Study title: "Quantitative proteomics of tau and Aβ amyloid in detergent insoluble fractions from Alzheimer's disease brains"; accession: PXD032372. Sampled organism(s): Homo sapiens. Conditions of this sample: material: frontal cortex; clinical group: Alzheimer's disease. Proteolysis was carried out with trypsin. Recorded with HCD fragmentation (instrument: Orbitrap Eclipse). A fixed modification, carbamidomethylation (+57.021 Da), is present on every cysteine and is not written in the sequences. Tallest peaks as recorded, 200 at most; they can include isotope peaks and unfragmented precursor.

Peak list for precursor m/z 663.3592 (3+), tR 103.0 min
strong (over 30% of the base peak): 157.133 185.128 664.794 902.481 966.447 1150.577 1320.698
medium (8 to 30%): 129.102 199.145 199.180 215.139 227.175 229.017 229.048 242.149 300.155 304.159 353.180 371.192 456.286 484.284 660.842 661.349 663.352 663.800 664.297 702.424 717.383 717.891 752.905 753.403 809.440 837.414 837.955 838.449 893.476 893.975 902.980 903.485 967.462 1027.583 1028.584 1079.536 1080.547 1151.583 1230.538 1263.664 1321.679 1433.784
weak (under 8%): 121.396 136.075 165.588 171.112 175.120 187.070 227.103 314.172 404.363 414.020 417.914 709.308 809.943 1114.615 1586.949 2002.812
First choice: AIEGLALGLALEKFEEER
How sure: confident
Molecular formula: C89H146N22O29
Calculated mass: 1987.0626 Da
Error: -3.4 ppm
Share of listed intensity explained: 71%
Cleavages seen: 14 of 17
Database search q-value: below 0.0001
From protein: Voltage-dependent R-type calcium channel subunit alpha-1E (CACNA1E, Q15878)
Location: 832-849
Taxon: Homo sapiens
Observed mass: 1987.056 Da
Order not shown by the fragments: A1-I2, F14-E16
Fragment assignments:
175.120	y1
304.159	y2
709.308	y5
837.414	y6
966.447	y7
1079.536	y8
1150.577	y9
1263.664	y10
1320.698	y11
660.842	y11++
1433.784	y12
717.383	y12++
752.905	y13++
809.440	y14++
837.955	y15++
902.481	y16++
185.128	b2
314.172	b3
371.192	b4
484.284	b5
893.476	y16-H2O++
353.180	b4-H2O
157.133	a2
456.286	a5
171.112	internal GL
187.070	internal EG
242.149	internal GLA
300.155	internal IEG
661.349	y11++ isotope
717.891	y12++ isotope
753.403	y13++ isotope
809.943	y14++ isotope
838.449	y15++ isotope
893.975	y16-H2O++ isotope
902.980	y16++ isotope
903.485	y16++ 2nd isotope
1080.547	y8 isotope
1151.583	y9 isotope